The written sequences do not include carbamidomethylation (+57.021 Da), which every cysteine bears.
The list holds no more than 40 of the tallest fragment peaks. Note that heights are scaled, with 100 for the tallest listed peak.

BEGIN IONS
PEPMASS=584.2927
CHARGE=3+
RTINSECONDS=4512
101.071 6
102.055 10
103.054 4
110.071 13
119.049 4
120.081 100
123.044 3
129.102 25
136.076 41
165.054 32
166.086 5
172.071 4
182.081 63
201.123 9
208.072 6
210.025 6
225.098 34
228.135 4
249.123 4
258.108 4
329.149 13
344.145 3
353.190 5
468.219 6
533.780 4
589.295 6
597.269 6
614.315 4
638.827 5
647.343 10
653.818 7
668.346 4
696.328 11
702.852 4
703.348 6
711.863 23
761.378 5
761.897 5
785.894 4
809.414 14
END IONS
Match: SHKDEVIKEVQEFY (prob. 99%)
PTMs: none | Elemental formula: C79H119N19O26 | Calculated mass: 1749.8574 Da | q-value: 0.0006 | Protein's organism: Homo sapiens | Neutral mass: 1749.856 Da | Stretches of unproven order: S1-H2, E5-V6, K8-E9, V10-Q11
Peak assignments:
m/z 120.081: imm. F
m/z 182.081: y1
m/z 136.076: imm. Y
m/z 225.098: b2
m/z 711.863: b12^2+
m/z 809.414: b7
m/z 329.149: y2
m/z 110.071: imm. H
m/z 696.328: b6
m/z 647.343: b11^2+
m/z 102.055: imm. E
m/z 703.348: b12-17^2+
m/z 101.071: imm. Q
m/z 468.219: b4
m/z 353.190: b3
m/z 638.827: b11-17^2+
m/z 258.108: QE internal
m/z 228.135: VQ internal
m/z 533.780: b9^2+
m/z 702.852: b12-18^2+
m/z 344.145: DEV internal

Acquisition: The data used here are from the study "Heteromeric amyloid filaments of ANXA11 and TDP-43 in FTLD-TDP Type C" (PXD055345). The biological source of the sample is Homo sapiens. Sample details: material: prefrontal cortex, sarkosyl-insoluble filament extract; clinical group: FTLD-TDP type C; extract: sarkosyl-insoluble, chymotrypsin digest; fraction: 1. Digestion: chymotrypsin. The peptide ions were fragmented by HCD; the mass spectrometer was Q Exactive Plus.